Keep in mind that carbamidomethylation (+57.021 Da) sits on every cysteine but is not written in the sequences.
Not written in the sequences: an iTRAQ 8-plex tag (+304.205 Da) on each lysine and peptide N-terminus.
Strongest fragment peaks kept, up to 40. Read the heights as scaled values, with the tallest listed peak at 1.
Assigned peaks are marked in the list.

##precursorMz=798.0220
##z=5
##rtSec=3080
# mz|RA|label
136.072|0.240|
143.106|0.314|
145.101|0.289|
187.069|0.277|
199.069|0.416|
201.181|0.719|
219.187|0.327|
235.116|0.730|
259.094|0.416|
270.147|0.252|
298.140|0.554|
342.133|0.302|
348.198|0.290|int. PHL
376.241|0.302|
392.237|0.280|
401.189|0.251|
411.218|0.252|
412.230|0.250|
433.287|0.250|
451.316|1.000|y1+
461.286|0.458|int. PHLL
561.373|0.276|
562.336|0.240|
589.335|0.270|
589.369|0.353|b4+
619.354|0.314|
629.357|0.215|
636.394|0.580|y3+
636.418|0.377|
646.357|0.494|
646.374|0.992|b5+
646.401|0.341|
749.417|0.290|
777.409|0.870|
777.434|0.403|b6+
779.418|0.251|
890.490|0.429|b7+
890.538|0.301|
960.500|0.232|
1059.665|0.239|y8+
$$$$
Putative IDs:
1. AGGVGMILTNNEEYGEELVADPHLLPAAALGQK | 0.60
2. other | 0.40

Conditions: This sample is of Arachis hypogaea origin. The protease here was trypsin. Spectra from TripleTOF 5600.